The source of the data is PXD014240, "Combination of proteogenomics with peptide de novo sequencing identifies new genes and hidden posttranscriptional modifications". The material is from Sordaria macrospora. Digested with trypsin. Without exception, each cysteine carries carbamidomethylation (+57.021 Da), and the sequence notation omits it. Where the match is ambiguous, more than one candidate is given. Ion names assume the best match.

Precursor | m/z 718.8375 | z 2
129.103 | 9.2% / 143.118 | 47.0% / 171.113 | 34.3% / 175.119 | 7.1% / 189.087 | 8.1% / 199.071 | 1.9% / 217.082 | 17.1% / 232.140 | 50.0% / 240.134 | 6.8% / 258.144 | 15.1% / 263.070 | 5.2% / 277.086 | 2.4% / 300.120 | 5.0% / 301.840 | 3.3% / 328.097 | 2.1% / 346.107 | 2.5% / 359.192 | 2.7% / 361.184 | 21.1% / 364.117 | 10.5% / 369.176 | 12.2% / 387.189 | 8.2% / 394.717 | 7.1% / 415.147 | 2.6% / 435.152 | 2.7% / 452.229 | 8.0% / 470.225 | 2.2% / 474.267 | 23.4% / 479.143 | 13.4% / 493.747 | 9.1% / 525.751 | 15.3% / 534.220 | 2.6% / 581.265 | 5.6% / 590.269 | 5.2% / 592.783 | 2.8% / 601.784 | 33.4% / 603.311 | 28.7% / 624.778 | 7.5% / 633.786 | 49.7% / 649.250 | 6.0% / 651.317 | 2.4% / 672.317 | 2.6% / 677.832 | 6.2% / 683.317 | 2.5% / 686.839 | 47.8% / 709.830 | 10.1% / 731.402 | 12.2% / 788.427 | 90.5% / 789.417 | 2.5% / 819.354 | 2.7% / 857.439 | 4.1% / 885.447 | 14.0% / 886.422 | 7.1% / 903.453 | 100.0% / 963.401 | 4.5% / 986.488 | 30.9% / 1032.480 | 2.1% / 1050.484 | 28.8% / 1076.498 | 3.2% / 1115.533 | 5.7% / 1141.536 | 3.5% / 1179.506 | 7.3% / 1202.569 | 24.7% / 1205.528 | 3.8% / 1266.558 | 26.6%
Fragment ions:
- y1 +R, 175.119
- y3 +GE, 361.184
- y4 +I, 474.267
- y5 +E, 603.311
- y6 +K, 731.402
- b2 +TS, 189.087
- b8, 963.401
- b9 +I, 1076.498
- precursor-H2O++, 709.830
Potential peptides:
1. TSVEECKEIGER	high, 85%
Modified residues: only the fixed ones | Theoretical neutral mass: 1435.6613 Da | Explained intensity: 13% | Organism: Sordaria macrospora | Residues whose order the peaks leave open: T1-S2, V3-C6, G10-E11